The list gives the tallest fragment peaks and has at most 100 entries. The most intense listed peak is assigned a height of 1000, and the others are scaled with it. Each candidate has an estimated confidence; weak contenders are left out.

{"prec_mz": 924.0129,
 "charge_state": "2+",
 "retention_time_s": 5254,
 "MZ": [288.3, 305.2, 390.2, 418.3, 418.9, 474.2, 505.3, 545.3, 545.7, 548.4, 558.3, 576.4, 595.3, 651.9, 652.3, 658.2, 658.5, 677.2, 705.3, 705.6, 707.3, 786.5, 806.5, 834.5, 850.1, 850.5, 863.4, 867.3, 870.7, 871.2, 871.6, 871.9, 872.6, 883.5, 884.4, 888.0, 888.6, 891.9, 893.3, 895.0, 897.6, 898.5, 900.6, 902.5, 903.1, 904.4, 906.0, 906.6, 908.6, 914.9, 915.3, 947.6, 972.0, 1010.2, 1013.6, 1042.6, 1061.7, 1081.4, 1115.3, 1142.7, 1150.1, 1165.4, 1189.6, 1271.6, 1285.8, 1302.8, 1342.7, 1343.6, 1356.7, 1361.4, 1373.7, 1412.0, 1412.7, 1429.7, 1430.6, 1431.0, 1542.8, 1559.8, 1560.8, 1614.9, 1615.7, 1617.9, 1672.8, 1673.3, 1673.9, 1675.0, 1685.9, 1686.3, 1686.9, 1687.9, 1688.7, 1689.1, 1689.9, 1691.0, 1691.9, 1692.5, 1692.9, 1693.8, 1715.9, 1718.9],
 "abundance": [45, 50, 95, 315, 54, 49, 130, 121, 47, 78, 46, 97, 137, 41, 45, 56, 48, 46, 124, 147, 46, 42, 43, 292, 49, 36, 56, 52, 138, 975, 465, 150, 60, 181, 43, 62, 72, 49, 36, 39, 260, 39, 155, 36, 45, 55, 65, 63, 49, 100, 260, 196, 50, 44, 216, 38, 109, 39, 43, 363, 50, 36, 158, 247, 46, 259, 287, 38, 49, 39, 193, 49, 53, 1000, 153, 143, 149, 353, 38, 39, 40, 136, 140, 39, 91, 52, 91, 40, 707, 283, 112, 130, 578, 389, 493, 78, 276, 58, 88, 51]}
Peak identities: 288.3 -> y2 | 474.2 -> y4 | 545.3 -> y5 | 658.5 -> y6 | 786.5 -> y7 | 900.6 -> y8 | 1013.6 -> y9 | 1142.7 -> y10 | 1271.6 -> y11 | 1342.7 -> y12 | 1429.7 -> y13 | 418.3 -> b1 | 505.3 -> b2 | 576.4 -> b3 | 834.5 -> b5 | 947.6 -> b6 | 1061.7 -> b7 | 1189.6 -> b8 | 1302.8 -> b9 | 1373.7 -> b10 | 1559.8 -> b12 | 1672.8 -> b13 | 883.5 -> y8-NH3 | 1285.8 -> b9-NH3 | 1356.7 -> b10-NH3 | 1542.8 -> b12-NH3 | 390.2 -> a1 | 548.4 -> a3 | 806.5 -> a5 | 915.3 -> parent-H2O++ | 884.4 -> y8-NH3 M+1 | 1343.6 -> y12 M+1 | 1430.6 -> y13 M+1 | 1560.8 -> b12 M+1
Interpretation: (tmtpro)-LSAEELNQLAGEIR, probability 0.99
Chemical formula: C73[13C]7H136N20[15N]2O27 | Monoisotopic mass: 1846.0121 Da | Precursor error: -0.5 ppm | Backbone bonds with an ion: 12 of 13 | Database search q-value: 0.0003 | Source protein: 1-deoxy-D-xylulose-5-phosphate synthase (dxs, A0A291QIA1) | Protein positions: 16-29 | Protein's organism: Streptomyces formicae | Residues the ladder does not order: G11-E12

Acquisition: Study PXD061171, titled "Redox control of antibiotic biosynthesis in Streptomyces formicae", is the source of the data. Organism of origin: Streptomyces formicae. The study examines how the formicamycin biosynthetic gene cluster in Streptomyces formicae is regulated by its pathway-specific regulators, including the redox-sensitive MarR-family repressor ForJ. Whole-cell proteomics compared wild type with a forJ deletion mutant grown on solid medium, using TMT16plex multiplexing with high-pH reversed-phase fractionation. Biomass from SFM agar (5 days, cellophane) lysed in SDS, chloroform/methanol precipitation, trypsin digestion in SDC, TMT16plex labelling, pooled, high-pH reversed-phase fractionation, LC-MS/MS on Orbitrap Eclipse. Experimental condition: material: whole-cell biomass; medium: SFM agar; time: 5 days growth. The proteins underwent trypsin digestion. The instrument in this experiment was Orbitrap Eclipse; ions were fragmented by CID. Fragment m/z values are accurate only to about 0.5.